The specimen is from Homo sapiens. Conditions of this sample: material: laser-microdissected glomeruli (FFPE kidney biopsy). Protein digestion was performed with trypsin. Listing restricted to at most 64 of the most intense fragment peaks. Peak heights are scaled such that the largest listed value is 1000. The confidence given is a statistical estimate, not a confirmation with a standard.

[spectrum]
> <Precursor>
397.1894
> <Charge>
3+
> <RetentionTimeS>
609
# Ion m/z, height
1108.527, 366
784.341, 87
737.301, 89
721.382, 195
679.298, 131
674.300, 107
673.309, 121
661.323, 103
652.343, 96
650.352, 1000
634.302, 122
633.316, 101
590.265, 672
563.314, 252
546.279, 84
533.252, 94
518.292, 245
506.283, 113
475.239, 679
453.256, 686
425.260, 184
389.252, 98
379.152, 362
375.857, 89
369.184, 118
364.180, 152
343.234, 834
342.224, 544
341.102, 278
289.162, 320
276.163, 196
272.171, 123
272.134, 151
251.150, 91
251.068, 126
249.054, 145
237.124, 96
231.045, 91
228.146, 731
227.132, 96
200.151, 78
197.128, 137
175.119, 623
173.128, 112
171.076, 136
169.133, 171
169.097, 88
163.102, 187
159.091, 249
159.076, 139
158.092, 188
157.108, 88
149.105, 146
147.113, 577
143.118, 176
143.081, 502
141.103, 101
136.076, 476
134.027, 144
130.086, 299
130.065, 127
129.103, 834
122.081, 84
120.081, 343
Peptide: RAPQM[Oxidation]DWNR, 99%
PTMs: oxidation on M5
Monoisotopic mass: 1188.5458 Da
Share of listed intensity explained: 32%
Backbone bonds with an ion: 7 of 8
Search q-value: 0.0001
Source protein: Na(+)/H(+) exchange regulatory cofactor NHE-RF2 (NHERF2, Q15599)
Annotation: 228.146 -> b2, 453.256 -> b4, 475.239 -> y3, 590.265 -> y4, 175.119 -> y1, 289.162 -> y2, 159.091 -> imm. W, 158.092 -> y1-NH3, 163.102 -> b3²⁺, 425.260 -> a4, 272.134 -> y2-NH3, 227.132 -> b4²⁺, 737.301 -> y5, 375.857 -> parent-CH4SO³⁺, 157.108 -> y1-H2O, 200.151 -> a2